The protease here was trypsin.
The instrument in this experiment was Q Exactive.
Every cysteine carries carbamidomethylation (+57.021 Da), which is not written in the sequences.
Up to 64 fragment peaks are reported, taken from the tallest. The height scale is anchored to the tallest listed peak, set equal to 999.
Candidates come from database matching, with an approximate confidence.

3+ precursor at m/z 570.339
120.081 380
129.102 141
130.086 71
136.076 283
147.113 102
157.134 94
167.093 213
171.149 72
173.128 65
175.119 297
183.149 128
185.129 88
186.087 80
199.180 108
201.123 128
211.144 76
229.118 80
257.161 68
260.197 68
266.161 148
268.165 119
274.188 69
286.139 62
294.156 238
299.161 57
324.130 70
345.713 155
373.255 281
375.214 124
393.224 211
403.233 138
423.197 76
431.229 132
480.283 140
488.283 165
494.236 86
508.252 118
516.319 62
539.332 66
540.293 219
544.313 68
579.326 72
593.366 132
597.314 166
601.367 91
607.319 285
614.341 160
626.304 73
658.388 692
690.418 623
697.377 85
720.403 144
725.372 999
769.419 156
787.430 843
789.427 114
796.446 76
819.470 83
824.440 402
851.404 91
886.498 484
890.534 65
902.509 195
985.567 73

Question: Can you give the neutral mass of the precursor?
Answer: The m/z less the proton mass (1.00728), all multiplied by 3, is 1707.995 Da.

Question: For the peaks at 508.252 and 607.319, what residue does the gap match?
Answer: Observed difference: 99.067. Matching residue: valine (V). Residue mass: 99.068.

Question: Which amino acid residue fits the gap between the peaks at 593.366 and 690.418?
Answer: Peak-to-peak difference 97.052; matches proline (P), residue mass 97.053.

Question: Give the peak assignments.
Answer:
147.113	y1 +K
260.197	y2 +L
480.283	y4 +GY
593.366	y5 +L
690.418	y6 +P
345.713	y6++
890.534	y8 +TV
185.129	b2 +IA
508.252	b5 +ADH
607.319	b6 +V
720.403	b7 +I
819.470	b8 +V
129.102	y1-H2O
130.086	y1-NH3
902.509	b9-H2O
157.134	a2
579.326	a6
268.165	int. PLG
324.130	int. ADH
423.197	int. ADHV
431.229	int. PLGY
544.313	int. PLGYL
136.076	Y immonium

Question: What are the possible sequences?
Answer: IAADHVIVTVPLGYLK - 99%

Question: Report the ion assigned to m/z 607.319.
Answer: The signal at m/z 607.319 is annotated b6: the first 6 residues (IAADHV), charge 1+.